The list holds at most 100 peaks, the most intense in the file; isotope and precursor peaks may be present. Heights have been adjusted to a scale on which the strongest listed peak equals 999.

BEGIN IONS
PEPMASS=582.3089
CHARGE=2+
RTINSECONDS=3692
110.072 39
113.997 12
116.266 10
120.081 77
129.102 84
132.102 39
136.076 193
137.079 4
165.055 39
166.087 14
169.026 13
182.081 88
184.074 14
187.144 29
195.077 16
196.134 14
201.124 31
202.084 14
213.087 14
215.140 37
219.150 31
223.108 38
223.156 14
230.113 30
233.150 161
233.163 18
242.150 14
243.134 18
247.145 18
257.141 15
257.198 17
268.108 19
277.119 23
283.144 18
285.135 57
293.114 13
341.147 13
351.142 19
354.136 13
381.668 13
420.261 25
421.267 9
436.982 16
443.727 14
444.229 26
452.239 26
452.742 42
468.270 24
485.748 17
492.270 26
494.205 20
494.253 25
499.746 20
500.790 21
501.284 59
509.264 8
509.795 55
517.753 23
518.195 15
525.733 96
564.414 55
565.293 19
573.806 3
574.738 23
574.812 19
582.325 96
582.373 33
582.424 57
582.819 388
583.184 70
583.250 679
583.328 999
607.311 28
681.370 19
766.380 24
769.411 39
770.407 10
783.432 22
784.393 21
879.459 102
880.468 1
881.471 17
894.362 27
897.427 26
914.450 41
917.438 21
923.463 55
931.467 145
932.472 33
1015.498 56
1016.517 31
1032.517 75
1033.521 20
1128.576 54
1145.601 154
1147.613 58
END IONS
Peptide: KKYFNSYTL
Conf.: good
Mods: none; Molecular formula: C56H82N12O15; Calculated monoisotopic mass: 1162.6023 Da; Backbone bonds with an ion: 5 of 8; Protein: ATP synthase F(0) complex subunit k, mitochondrial (ATP5MK, Q96IX5); Location: 16-24; Protein's organism: Homo sapiens; Observed mass: 1162.603 Da
Peaks accounted for:
136.08 immonium Y
233.15 y2
931.47 b7
120.08 immonium F
1032.52 b8
1015.50 b8-NH3
914.45 b7-NH3
132.10 y1
215.14 y2-H2O
932.47 b7 iso1
420.26 b3
1033.52 b8 iso1
681.37 b5
257.20 b2
421.27 b3 iso1
137.08 immonium Y iso1

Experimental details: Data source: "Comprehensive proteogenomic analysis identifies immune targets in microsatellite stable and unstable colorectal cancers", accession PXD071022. organism=Homo sapiens. The sample: material: primary tumor tissue (colon); clinical group: colorectal adenocarcinoma; extract: HLA class I peptides (W6/32 immunoprecipitation). No protease was added before measurement. Analysis was carried out on Orbitrap Ascend.